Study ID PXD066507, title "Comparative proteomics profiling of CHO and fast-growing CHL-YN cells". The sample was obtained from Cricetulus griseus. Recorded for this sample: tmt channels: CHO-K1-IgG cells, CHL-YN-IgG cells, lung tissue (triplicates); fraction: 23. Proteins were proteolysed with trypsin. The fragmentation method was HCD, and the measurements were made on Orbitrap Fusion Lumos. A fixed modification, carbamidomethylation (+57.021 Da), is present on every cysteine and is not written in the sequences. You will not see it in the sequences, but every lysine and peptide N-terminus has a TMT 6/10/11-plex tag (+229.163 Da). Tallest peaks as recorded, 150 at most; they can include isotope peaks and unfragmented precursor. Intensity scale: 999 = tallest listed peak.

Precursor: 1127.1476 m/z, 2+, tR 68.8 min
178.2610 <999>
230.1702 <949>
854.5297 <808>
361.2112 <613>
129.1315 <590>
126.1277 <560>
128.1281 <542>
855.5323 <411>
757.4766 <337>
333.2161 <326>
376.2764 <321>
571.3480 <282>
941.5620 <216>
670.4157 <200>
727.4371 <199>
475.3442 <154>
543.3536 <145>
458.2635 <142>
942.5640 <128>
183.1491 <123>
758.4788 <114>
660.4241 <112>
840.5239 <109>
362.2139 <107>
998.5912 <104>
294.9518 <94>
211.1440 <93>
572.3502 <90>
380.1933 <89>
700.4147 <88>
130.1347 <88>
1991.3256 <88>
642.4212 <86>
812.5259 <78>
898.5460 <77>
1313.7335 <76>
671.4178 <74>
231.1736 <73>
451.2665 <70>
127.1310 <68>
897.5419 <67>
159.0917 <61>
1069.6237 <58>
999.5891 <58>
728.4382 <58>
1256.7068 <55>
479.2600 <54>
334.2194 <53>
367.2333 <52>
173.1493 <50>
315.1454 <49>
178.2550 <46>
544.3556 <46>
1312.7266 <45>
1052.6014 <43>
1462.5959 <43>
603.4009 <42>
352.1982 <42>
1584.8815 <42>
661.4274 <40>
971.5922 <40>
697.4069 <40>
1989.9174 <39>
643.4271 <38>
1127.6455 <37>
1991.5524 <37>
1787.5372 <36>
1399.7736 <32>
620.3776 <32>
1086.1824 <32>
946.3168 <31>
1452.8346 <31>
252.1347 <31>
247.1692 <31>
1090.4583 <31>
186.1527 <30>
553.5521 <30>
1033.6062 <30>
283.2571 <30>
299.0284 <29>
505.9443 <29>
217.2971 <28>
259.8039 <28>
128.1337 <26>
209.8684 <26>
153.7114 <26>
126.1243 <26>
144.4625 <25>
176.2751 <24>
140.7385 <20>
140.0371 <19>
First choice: MPIVGLGTWQSPPGQVK, probability 99%
Formula: C98[13C]8H171N23[15N]2O26S
Mass error: +2.2 ppm
Explained intensity: 78%
Measured neutral mass: 2252.281 Da
Residues whose order the peaks leave open: none
What each peak is: 376.2764 y1 | 475.3442 y2 | 603.4009 y3 | 660.4241 y4 | 757.4766 y5 | 854.5297 y6 | 941.5620 y7 | 1069.6237 y8 | 361.2112 b1 | 458.2635 b2 | 571.3480 b3 | 670.4157 b4 | 727.4371 b5 | 840.5239 b6 | 897.5419 b7 | 998.5912 b8 | 1312.7266 b10 | 1052.6014 y8-NH3 | 333.2161 a1 | 543.3536 a3 | 642.4212 a4 | 812.5259 a6 | 183.1491 internal-PI-CO | 211.1440 internal-PI | 252.1347 internal-PPG | 315.1454 internal-WQ | 367.2333 internal-PIVG | 380.1933 internal-PPGQ | 479.2600 internal-PPGQV | 159.0917 immonium W | 230.1702 whole tag | 126.1243 reporter | 126.1277 reporter | 127.1310 reporter | 128.1281 reporter | 128.1337 reporter | 129.1315 reporter | 130.1347 reporter | 231.1736 whole tag isotope | 334.2194 a1 isotope | 362.2139 b1 isotope | 544.3556 a3 isotope | 572.3502 b3 isotope | 643.4271 a4 isotope | 661.4274 y4 isotope | 671.4178 b4 isotope | 728.4382 b5 isotope | 758.4788 y5 isotope | 855.5323 y6 isotope | 942.5640 y7 isotope | 999.5891 b8 isotope